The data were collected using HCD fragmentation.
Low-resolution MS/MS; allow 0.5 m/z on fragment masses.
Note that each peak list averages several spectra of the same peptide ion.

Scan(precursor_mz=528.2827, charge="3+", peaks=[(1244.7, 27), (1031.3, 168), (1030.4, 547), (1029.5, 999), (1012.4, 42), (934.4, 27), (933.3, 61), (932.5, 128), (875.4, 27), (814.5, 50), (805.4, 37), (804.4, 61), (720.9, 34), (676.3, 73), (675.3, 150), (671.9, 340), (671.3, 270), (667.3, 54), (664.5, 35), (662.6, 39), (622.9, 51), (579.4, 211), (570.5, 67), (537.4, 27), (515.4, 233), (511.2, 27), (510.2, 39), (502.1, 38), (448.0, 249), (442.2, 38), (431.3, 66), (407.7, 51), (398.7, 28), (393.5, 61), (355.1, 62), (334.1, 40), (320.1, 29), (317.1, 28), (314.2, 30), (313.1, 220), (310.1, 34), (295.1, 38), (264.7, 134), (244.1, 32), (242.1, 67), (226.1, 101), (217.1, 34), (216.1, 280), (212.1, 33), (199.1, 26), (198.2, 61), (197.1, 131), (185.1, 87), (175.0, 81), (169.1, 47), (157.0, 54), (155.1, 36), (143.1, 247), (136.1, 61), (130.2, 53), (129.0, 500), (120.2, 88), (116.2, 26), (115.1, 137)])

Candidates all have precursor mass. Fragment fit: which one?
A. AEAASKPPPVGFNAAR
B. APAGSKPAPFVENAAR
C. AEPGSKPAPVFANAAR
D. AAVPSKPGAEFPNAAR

Choice D, AAVPSKPGAEFPNAAR.

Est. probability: 0.99
Labelled peaks: 175.0 -> y_1 | 317.1 -> y_3 | 431.3 -> y_4 | 216.1 -> y_4 2+ | 264.7 -> y_5 2+ | 675.3 -> y_6 | 804.4 -> y_7 | 875.4 -> y_8 | 932.5 -> y_9 | 1029.5 -> y_10 | 515.4 -> y_10 2+ | 579.4 -> y_11 2+ | 1244.7 -> y_12 | 622.9 -> y_12 2+ | 671.3 -> y_13 2+ | 448.0 -> y_13 3+ | 720.9 -> y_14 2+ | 143.1 -> b_2 | 242.1 -> b_3 | 157.0 -> y_1-H2O | 510.2 -> y_5-H2O | 115.1 -> a_2 | 120.2 -> imm(F) | 676.3 -> y_6 M+1 | 805.4 -> y_7 M+1 | 933.3 -> y_9 M+1 | 1030.4 -> y_10 M+1